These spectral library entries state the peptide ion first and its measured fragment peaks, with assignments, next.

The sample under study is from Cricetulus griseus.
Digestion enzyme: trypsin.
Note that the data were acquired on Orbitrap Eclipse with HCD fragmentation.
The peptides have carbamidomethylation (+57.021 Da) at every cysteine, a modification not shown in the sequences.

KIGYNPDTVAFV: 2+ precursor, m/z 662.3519
143.117 / 43; 147.113 / 94; 157.097 / 47; 157.133 / 117; 159.091 / 52;
165.102 / 50; 169.096 / 55; 169.134 / 66; 173.128 / 89; 175.119 / 134;
183.148 / 61; 185.092 / 90; 185.129 / 91; 185.165 / 52; 191.118 / 297;
197.128 / 47; 200.139 / 72; 201.124 / 116; 211.144 / 76; 213.087 / 70;
215.139 / 53; 216.097 / 47; 219.111 / 253; 219.151 / 54; 228.135 / 53;
229.118 / 68; 250.118 / 217; 252.108 / 50; 260.198 / 45; 261.087 / 45;
265.154 / 731 y2; 265.186 / 51; 272.174 / 51; 274.142 / 47; 278.113 / 126;
314.134 / 52 int PDT; 324.098 / 44; 335.135 / 124 int GYN; 381.214 / 70; 399.224 / 76;
413.206 / 45; 431.234 / 56; 436.217 / 86 b8-H2O^2; 445.223 / 192 b8^2; 462.273 / 75 b4;
471.756 / 65; 472.249 / 61; 484.238 / 54 int PDTVA; 485.750 / 76 b9-H2O^2; 524.255 / 43;
530.275 / 93 b10^2; 543.287 / 70; 559.290 / 94 b5-NH3; 576.314 / 113 b5; 598.285 / 67;
600.309 / 191; 601.300 / 65; 633.296 / 77; 635.810 / 46; 636.328 / 44;
641.374 / 98; 644.369 / 44; 644.819 / 105; 653.339 / 45 precursor-H2O^2; 678.374 / 59;
694.362 / 47; 699.386 / 148; 725.414 / 54; 747.325 / 62; 759.423 / 70;
788.406 / 114 b7; 812.459 / 193; 842.422 / 75; 860.425 / 93; 871.429 / 192 b8-H2O;
872.419 / 61 b8-NH3; 885.986 / 71; 888.476 / 86; 889.449 / 349 b8; 909.473 / 45;
910.485 / 82; 925.541 / 65; 945.500 / 48; 960.512 / 74 a9; 970.500 / 85 b9-H2O;
988.508 / 391 b9; 1001.560 / 76; 1026.603 / 71; 1031.547 / 138 a10; 1039.511 / 60;
1041.539 / 94 b10-H2O; 1045.578 / 86; 1048.555 / 80; 1059.544 / 999 b10; 1059.825 / 61;
1078.554 / 47; 1108.571 / 48; 1138.574 / 46; 1206.616 / 108 b11; 1355.779 / 48
How sure: near certain, 99%